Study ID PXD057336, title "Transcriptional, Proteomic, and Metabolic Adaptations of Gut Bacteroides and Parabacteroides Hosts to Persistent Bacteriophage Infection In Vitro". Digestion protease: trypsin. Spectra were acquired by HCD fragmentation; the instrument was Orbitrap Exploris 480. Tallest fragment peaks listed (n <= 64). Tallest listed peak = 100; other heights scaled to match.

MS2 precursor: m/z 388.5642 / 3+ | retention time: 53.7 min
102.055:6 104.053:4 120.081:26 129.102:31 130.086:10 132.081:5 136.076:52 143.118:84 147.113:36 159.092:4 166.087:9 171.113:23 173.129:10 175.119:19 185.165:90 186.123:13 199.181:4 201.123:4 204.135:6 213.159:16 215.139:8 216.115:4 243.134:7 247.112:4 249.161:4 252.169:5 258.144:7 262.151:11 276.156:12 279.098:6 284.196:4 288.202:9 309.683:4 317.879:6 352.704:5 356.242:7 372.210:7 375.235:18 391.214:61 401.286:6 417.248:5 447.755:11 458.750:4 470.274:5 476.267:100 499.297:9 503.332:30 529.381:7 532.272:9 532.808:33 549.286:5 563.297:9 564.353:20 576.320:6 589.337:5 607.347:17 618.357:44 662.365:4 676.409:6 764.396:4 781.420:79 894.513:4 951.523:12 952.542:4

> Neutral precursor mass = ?
Take the m/z, subtract 1.00728, multiply what remains by 3, and you get 1162.671 Da.

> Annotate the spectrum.
y8^2+ 476.267, a2 185.165, int. IG-CO 143.118, y6 781.420, y6^2+ 391.214, immonium Y 136.076, y5 618.357, y9^2+ 532.808, y4 503.332, int. IG 171.113, y1 175.119, y3 375.235, b2 213.159, y8 951.523, y7^2+ 447.755, y2 262.151, int. LS-CO 173.129, int. YD 279.098, y4^2+ 252.169, int. IGI 284.196, y6-NH3 764.396, int. LS 201.123, y5^2+ 309.683

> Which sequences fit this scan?
VIGIYDKLSR, confident

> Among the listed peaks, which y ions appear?
y1, y2, y3, y4, y5, y6, y7, y8 and y9.

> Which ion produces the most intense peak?
m/z: 476.267 | Ion: y8^2+ | Description: the last 8 residues (GIYDKLSR), charge 2+